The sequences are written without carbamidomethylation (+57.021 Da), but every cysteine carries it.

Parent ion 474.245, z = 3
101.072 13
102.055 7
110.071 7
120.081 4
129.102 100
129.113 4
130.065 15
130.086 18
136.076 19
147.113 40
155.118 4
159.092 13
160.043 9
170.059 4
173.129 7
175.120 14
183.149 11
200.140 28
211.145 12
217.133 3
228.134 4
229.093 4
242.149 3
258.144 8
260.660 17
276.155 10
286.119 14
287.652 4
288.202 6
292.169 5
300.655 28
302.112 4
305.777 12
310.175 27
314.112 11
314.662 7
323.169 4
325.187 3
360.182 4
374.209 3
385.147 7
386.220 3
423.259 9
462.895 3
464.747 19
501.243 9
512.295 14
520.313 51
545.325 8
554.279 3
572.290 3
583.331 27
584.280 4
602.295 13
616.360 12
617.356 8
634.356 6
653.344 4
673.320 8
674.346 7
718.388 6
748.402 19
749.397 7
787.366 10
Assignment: AKWDTANNPLYK (high, 99%)
Modified residues: none
Explained intensity: 52%
Bonds covered: 10 of 11
Organism: Homo sapiens
Peak assignments: y1-H2O (129.102) | y1-NH3 (130.086) | immonium Y (136.076) | y1 (147.113) | immonium W (159.092) | b2 (200.140) | y4(2+) (260.660) | y2 (310.175) | internal NPL (325.187) | internal PLY (374.209) | b3 (386.220) | y3 (423.259) | b4 (501.243) | y4 (520.313) | b5-H2O (584.280) | b5 (602.295) | y5 (634.356) | b6 (673.320) | y6 (748.402) | b7 (787.366)

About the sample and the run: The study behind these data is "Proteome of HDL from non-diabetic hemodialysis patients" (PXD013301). The biological source of the sample is Homo sapiens. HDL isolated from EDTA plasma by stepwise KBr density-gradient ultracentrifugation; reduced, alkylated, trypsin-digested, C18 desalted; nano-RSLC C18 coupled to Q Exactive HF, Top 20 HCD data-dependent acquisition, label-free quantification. The sample: material: HDL from plasma; clinical group: healthy control (potential kidney donor). Digested with trypsin.